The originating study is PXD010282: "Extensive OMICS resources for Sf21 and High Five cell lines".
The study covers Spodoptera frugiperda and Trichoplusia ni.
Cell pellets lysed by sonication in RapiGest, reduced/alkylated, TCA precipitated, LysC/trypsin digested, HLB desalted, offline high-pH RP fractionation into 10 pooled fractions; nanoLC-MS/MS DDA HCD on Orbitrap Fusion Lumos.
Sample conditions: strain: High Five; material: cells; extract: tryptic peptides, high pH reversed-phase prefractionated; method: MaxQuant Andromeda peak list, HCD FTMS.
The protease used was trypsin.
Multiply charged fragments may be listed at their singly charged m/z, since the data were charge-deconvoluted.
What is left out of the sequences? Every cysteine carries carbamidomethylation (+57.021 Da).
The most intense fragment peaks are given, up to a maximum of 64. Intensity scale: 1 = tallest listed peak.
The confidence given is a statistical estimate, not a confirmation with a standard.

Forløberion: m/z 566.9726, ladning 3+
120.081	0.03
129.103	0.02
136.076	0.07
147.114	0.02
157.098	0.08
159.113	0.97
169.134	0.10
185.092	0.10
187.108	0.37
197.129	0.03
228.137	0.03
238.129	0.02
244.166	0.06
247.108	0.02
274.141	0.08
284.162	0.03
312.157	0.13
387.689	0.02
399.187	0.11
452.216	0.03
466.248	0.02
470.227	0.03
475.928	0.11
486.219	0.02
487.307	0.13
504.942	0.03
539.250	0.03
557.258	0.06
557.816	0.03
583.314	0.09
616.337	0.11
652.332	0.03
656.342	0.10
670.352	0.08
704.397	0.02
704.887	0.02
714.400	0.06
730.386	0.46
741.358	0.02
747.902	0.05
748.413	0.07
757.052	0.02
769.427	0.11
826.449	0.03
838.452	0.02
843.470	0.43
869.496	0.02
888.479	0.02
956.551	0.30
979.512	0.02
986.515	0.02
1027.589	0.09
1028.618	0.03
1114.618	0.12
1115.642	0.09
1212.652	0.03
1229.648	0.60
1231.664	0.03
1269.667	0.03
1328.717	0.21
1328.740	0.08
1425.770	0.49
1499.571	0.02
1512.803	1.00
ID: SVSPVDSALLNESRPK
Est. probability: 0.99
Modifications: none
Molecular formula: C72H123N21O26
Calculated mass: 1697.8948 Da
Error: +0.7 ppm
Intensity explained: 82%
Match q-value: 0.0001
Source protein: Kinesin-like protein KIF21A (LOC113502230, A0A7E5WFQ2)
Organism: Trichoplusia ni
Ion assignments:
ion	m/z
y1-H2O+	129.103
y1+	147.114
int SP-CO	157.098
a2+	159.113
int PV-CO	169.134
int SP	185.092
b2+	187.108
int PV	197.129
int LN	228.137
y2+	244.166
b3+	274.141
int VSP	284.162
int PVD	312.157
int SPVD	399.187
int PVDSA	470.227
y13+++	475.928
y14+++	504.942
y10++	557.816
y5+	616.337
y12-NH3++	656.342
y6+	730.386
y14-H2O++	747.902
y7-NH3+	826.449
y7+	843.470
y8+	956.551
y9+	1027.589
y10+	1114.618
y11+	1229.648
y12+	1328.717
y13+	1425.770
y14+	1512.803